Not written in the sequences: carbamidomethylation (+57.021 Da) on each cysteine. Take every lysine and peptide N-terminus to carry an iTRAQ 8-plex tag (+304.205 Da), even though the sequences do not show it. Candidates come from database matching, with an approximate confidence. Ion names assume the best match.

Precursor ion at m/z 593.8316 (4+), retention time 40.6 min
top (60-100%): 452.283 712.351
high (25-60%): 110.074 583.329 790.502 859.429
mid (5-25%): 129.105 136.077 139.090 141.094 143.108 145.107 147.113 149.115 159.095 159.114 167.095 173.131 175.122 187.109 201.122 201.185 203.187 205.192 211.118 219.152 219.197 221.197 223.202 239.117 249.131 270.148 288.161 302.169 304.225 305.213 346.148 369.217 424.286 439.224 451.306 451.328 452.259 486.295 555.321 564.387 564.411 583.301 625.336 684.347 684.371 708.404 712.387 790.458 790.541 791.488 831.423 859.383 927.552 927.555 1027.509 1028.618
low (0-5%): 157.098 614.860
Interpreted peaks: 564.411 y2, 790.502 y4, 927.555 y5, 1028.618 y6, 614.860 y8 2+, 452.283 b1, 583.329 b2, 712.351 b3, 859.429 b4, 1027.509 b6-H2O, 831.423 b12-H2O 2+, 424.286 a1, 555.321 a2, 684.371 a3, 159.114 int. VS-CO, 173.131 int. VT-CO, 187.109 int. VS, 201.122 int. VT, 211.118 int. TH-CO, 239.117 int. TH, 110.074 Imm-H, 305.213 tag ion
First choice: FMEFVSVTVTHPELK
Estimated probability: 99%
Mass error: -4.1 ppm | Explained intensity: 55% | Protein: Aminopeptidase (ERAP1, A0ABI7WVQ6) | Residues: 417-431

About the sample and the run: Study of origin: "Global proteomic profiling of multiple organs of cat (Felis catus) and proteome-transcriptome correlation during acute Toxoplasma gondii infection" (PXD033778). Sample origin: Felis catus. Cleavage enzyme: trypsin. Instrument = TripleTOF 5600.